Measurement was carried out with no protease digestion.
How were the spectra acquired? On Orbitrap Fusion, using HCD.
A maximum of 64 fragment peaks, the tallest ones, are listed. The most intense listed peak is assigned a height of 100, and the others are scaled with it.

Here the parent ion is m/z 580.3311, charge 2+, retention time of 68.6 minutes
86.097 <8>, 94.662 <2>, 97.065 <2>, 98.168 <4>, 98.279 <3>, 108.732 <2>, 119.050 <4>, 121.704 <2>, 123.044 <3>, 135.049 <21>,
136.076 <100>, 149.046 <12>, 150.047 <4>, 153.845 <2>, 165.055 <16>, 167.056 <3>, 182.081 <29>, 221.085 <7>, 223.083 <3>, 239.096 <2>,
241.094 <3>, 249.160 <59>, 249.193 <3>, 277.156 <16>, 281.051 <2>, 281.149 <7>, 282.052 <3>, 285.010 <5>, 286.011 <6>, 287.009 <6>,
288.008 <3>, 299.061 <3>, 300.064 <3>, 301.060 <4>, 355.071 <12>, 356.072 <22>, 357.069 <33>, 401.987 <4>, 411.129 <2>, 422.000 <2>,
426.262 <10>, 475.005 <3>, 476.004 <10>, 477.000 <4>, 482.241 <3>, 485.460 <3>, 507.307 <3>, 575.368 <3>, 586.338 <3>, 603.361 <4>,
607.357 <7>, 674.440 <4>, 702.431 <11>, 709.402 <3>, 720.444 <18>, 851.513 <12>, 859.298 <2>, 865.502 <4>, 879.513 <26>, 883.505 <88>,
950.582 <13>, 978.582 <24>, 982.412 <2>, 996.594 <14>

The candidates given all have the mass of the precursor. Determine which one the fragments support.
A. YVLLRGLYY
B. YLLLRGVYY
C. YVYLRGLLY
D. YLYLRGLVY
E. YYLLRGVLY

YLYLRGLVY (D). Per candidate, the matched b and y ions number 4 for A, 5 for B, 4 for C, 10 for D and 7 for E.

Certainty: 99%
Peak assignments:
y(1) 182.08
y(2) 281.15
y(5) 607.36
y(6) 720.44
y(7) 883.51
y(8) 996.59
b(2) 277.16
b(5) 709.40
b(7) 879.51
b(8) 978.58
a(2) 249.16
a(7) 851.51
a(8) 950.58
imm L/I 86.10
imm Y 136.08